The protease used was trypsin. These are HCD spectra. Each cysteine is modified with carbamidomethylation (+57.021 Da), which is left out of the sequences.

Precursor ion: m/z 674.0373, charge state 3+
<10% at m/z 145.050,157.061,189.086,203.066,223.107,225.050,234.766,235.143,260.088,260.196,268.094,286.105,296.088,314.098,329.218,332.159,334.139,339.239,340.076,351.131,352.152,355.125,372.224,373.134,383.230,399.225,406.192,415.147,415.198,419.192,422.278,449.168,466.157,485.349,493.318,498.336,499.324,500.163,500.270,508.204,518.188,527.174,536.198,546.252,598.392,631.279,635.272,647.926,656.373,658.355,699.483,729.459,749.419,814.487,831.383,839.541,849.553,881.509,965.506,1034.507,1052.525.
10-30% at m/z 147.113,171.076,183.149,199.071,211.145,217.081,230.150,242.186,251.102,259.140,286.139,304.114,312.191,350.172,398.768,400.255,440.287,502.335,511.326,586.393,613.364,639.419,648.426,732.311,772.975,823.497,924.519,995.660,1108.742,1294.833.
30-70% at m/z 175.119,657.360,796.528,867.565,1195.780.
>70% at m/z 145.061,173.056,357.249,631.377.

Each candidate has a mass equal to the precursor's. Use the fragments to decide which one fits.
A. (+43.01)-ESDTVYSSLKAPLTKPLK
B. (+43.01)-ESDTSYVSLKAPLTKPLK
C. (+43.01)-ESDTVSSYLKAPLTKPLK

The peptide is (+43.01)-ESDTSYVSLKAPLTKPLK (B).

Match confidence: 0.99
Interpreted peaks: 173.06 b1, 145.06 a1, 357.25 y3, 796.53 y7, 867.57 y8, 1195.78 y11, 995.66 y9, 147.11 y1, 440.29 internal PLTK, 230.15 internal TK, 211.15 internal PL, 183.15 internal PL-CO, 772.98 y14++, 924.52 y17++, 586.39 y5, 398.77 y7++, 199.07 internal DT-H2O, 171.08 internal TS-H2O, 400.26 internal SLKA, 251.10 internal SY, 648.43 y12++ isotope, 1108.74 y10, 639.42 y12-NH3++, 242.19 y2-H2O, 350.17 internal SYV, 312.19 internal PLT, 823.50 y15++, 304.11 internal SDT, 1294.83 y12, 217.08 internal DT, 729.46 y13++, 223.11 internal SY-CO, 286.11 internal SDT-H2O, 260.09 b2, 647.93 y12++, 334.14 internal TSY-H2O, 189.09 internal TS, 329.22 internal SLK, 598.39 y11++, 352.15 internal TSY, 203.07 internal SD, 699.48 y6, 498.34 y9++, 339.24 y3-H2O, 485.35 y4, 849.55 y8-H2O, 814.49 y15-H2O++, 260.20 y2, 332.16 internal SYV-H2O, 383.23 internal APLT